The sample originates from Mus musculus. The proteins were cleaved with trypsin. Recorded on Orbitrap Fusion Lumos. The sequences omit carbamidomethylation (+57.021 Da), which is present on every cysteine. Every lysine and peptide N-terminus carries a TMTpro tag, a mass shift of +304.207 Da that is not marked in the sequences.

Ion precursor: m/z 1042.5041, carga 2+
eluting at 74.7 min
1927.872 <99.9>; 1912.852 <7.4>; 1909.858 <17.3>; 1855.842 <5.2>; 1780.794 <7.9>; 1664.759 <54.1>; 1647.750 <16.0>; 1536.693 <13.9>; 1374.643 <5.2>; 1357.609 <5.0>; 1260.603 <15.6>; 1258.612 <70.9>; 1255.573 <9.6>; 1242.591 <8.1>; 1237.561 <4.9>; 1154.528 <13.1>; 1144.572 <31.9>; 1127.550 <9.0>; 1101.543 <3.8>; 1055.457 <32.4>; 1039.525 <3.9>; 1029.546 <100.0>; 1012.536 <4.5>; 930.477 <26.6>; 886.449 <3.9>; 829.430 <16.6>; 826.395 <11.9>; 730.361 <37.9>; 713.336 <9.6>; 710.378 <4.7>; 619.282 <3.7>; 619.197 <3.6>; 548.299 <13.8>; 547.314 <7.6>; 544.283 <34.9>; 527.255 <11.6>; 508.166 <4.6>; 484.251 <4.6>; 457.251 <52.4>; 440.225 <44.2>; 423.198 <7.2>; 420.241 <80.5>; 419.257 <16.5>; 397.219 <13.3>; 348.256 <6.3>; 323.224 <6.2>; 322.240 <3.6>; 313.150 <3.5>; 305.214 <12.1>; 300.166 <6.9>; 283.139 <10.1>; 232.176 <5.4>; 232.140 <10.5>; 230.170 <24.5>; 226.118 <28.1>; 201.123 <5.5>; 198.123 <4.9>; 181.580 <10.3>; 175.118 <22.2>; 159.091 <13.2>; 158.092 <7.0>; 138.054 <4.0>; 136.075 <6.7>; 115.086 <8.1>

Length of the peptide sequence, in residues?
It contains 15 residues.

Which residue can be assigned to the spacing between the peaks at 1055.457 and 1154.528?
Observed difference: 99.071. Matching residue: valine (V). Residue mass: 99.068.

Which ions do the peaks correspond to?
1029.546: y9, 420.241: b1, 1258.612: y11, 1664.759: y14, 457.251: y4, 440.225: y4-NH3, 730.361: y6, 544.283: y5, 1055.457: b6, 1144.572: y10, 226.118: internal PQ, 930.477: y8, 175.118: y1, 829.430: y7, 1647.750: y14-NH3, 1536.693: y13, 548.299: b2, 159.091: imm W, 1154.528: b7, 305.214: whole tag, 826.395: b4, 527.255: y5-NH3, 232.140: y2, 283.139: internal PQG, 1255.573: b8, 713.336: y6-NH3, 1127.550: y10-NH3, 158.092: y1-NH3, 136.075: imm Y, 201.123: internal VT, 1237.561: b8-H2O, 198.123: internal PQ-CO, 508.166: internal YDND, 313.150: internal SPQ

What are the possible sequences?
N(+0.98)QYDNDVTVWSPQGR
Estimated probability: 98%

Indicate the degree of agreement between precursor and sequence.
From the calculated m/z, 1042.5038, an error of +0.2 ppm follows.